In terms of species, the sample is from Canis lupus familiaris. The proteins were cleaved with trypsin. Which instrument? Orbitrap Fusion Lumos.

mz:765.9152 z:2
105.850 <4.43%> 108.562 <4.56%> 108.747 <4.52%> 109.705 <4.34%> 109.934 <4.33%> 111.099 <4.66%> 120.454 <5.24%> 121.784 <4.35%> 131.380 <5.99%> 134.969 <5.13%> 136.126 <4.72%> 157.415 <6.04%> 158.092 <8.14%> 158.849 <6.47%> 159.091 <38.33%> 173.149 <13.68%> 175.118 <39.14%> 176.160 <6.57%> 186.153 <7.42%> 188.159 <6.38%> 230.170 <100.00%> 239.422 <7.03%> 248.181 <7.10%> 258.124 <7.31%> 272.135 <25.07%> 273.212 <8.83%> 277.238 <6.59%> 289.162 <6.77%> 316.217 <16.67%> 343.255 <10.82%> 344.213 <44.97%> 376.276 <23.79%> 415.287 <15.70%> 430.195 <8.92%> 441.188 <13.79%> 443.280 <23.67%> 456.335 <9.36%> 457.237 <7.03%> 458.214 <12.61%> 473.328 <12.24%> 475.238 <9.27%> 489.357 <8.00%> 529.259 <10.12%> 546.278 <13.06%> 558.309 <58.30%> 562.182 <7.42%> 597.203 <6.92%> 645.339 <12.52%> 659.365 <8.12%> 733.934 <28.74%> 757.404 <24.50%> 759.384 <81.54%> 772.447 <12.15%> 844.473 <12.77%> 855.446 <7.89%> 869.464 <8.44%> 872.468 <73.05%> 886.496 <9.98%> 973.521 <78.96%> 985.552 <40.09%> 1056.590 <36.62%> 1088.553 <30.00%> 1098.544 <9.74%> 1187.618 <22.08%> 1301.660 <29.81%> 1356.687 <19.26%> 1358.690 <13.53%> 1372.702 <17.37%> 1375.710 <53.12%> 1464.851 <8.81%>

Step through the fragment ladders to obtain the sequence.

The neutral mass is 1529.816 Da for the 2+ precursor at m/z 765.9152.

From the C-terminus, the y series, with water plus one proton (19.018) as its origin:
y1 175.118: +156.100 = R
y2 289.162: +114.044 = N
y3 475.238: +186.076 = W
y4 546.278: +71.040 = A
y5 659.365: +113.087 = L/I
y6 772.447: +113.082 = L/I
y7 886.496: +114.049 = N
y8 973.521: +87.025 = S
y9 1088.553: +115.032 = D
y10 1187.618: +99.065 = V
Last y ion to whole peptide (MH+): 343.21 = N with the terminal +229.16

b ladder as read from the N-terminus, with a proton (1.007) as the base:
b1 344.213: +343.206 = N with the terminal +229.16
b2 443.280: +99.067 = V
b3 558.309: +115.029 = D
b4 645.339: +87.030 = S
b5 759.384: +114.045 = N
b6 872.468: +113.084 = L/I
b7 985.552: +113.084 = L/I
b8 1056.590: +71.038 = A
End of the b ladder to MH+ - H2O: 456.22 = an unread stretch

The peptide [+229.1629]-NVDSNLIAWNR is the match, with a theoretical mass of 1529.815 Da. The ladders do not distinguish L from I.

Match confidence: high
Fragment assignments: 175.118 -> y1 | 289.162 -> y2 | 475.238 -> y3 | 546.278 -> y4 | 659.365 -> y5 | 772.447 -> y6 | 886.496 -> y7 | 973.521 -> y8 | 1088.553 -> y9 | 1187.618 -> y10 | 344.213 -> b1 | 443.280 -> b2 | 558.309 -> b3 | 645.339 -> b4 | 759.384 -> b5 | 872.468 -> b6 | 985.552 -> b7 | 1056.590 -> b8 | 158.092 -> y1-17 | 272.135 -> y2-17 | 458.214 -> y3-17 | 869.464 -> y7-17 | 855.446 -> b6-17 | 316.217 -> a1 | 415.287 -> a2 | 844.473 -> a6 | 757.404 -> prec-17^2 | 258.124 -> int. AW | 430.195 -> int. DSNL | 159.091 -> W immonium | 230.170 -> cleaved tag